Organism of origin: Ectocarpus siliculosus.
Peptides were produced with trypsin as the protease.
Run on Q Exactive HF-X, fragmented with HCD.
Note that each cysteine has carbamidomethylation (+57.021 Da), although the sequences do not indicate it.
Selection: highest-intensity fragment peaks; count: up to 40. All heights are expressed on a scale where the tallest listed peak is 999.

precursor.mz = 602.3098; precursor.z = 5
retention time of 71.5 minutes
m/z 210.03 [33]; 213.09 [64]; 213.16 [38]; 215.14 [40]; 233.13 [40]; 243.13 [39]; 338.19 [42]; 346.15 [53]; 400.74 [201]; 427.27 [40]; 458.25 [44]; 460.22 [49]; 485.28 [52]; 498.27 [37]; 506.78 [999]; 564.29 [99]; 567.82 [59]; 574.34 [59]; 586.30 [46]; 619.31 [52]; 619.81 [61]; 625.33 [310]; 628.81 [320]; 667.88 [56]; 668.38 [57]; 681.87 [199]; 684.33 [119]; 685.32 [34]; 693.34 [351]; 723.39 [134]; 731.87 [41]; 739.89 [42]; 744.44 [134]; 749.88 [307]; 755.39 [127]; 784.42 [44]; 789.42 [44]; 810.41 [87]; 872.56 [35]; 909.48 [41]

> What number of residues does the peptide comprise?
A total of 26 residues.

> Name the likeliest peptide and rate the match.
KLNAFGLKFDDLM(+15.99)IEEDPDVAEAVRR, probability 99%

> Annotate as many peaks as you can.
DP internal (213.09), IE-CO internal (215.14), IE internal (243.13), y9+++ (338.19), y7++ (400.74), b4 (427.27), y8++ (458.25), y9-NH3++ (498.27), y9++ (506.78), y10++ (564.29), b10++ (567.82), b5 (574.34), y11-H2O++ (619.81), b11++ (625.33), y11++ (628.81), b12++ (681.87), y12-H2O++ (684.33), y12++ (693.34), b7 (744.44), y13++ (749.88), b13++ (755.39)

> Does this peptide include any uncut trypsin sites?
Number missed: 3, directly after K1, K8 and R25.